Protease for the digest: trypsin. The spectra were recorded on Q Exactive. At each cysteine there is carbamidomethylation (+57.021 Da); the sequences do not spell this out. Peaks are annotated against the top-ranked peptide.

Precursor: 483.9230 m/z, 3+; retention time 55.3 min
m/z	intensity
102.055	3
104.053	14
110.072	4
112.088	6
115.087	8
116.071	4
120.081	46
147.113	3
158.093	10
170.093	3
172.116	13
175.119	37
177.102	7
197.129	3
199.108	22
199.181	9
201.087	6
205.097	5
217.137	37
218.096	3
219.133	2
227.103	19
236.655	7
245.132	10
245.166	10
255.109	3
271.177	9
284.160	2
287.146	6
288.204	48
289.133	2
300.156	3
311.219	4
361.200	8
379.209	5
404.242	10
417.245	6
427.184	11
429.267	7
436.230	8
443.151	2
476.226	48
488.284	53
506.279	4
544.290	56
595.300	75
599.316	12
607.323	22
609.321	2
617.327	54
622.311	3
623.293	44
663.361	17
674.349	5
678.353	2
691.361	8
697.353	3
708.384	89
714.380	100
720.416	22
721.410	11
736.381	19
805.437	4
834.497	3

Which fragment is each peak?
y1 +R (175.119) | y2 +I (288.204) | y3 +E (417.245) | y4 +A (488.284) | y5 +E (617.327) | y6 +P (714.380) | b2 +GF (205.097) | b3 +R (361.200) | b4 +D (476.226) | b5 +F (623.293) | b6 +L (736.381) | y1-NH3 (158.093) | y2-NH3 (271.177) | y5-H2O (599.316) | y6-NH3 (697.353) | a2 (177.102) | a5 (595.300) | a6 (708.384) | int PE-CO (199.108) | int EA (201.087) | int PE (227.103) | int PEAE (427.184) | E immonium (102.055) | R-NH3 immonium (112.088) | F immonium (120.081)

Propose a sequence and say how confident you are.
GFRDFLPEAEIR
ID confidence: secure

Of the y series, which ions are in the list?
y1, y2, y3, y4, y5 and y6.

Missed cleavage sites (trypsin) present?
Yes: after R3 (1 in all).